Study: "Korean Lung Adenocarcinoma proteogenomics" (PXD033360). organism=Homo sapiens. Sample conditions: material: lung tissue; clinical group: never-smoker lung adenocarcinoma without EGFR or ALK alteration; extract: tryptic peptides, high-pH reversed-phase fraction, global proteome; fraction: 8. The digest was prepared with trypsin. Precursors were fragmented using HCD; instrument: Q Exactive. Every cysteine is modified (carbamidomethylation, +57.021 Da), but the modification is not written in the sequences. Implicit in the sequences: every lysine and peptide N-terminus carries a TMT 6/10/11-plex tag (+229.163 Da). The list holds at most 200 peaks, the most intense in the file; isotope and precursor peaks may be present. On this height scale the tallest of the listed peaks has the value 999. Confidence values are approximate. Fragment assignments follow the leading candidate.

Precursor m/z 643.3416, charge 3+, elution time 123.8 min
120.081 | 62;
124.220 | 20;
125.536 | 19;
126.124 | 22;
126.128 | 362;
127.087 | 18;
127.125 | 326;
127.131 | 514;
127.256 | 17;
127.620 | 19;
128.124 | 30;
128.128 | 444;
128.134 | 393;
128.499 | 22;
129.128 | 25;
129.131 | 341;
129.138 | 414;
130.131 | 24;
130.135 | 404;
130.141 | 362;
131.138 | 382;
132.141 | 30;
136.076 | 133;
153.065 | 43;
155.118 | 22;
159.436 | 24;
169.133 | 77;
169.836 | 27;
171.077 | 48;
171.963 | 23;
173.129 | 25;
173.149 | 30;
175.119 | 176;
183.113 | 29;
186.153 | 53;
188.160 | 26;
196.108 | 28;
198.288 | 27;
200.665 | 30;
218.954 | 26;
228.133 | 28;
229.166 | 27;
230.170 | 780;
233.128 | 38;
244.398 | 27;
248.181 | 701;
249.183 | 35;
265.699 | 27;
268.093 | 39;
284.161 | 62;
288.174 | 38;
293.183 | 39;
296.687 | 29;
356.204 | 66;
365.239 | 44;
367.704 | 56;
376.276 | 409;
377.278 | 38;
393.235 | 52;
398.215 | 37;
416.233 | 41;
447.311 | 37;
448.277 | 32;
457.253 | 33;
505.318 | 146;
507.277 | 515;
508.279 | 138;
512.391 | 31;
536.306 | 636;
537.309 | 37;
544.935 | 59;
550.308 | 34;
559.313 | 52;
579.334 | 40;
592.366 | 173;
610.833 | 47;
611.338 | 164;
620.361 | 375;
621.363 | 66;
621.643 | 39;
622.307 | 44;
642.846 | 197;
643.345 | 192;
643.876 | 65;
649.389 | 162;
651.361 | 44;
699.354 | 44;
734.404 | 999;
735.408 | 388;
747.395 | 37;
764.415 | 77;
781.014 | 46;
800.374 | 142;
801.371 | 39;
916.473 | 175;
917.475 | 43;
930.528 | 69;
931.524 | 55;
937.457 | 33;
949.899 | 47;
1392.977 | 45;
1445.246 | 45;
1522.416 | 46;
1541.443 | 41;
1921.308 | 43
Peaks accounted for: y1 376.276, y2 536.306, y3 649.389, y4 764.415, b1 393.235, b2 507.277, b3 620.361, b4 734.404, b6 930.528, y4-NH3 747.395, a1 365.239, a3 592.366, int NI 228.133, int PVS 284.161, immonium Y 136.076, whole tag 230.170, tag reporter 126.124, tag reporter 126.128, tag reporter 127.125, tag reporter 127.131, tag reporter 128.124, tag reporter 128.128, tag reporter 128.134, tag reporter 129.128, tag reporter 129.131, tag reporter 129.138, tag reporter 130.131, tag reporter 130.135, tag reporter 130.141, tag reporter 131.138, tag reporter iso1 132.141, y1 iso1 377.278, b2 iso1 508.279, y2 iso1 537.309, b3 iso1 621.363, b4 iso1 735.408, b6 iso1 931.524
Putative IDs:
#1 YNINPVSM(+15.99)DICK	0.99
Modifications: oxidation on M8
Precursor mass error: +4.2 ppm
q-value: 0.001
Protein: Alpha-aminoadipic semialdehyde synthase, mitochondrial (AASS, Q9UDR5)
Location: 524-535
Protein's organism: Homo sapiens
Measured neutral mass: 1927.003 Da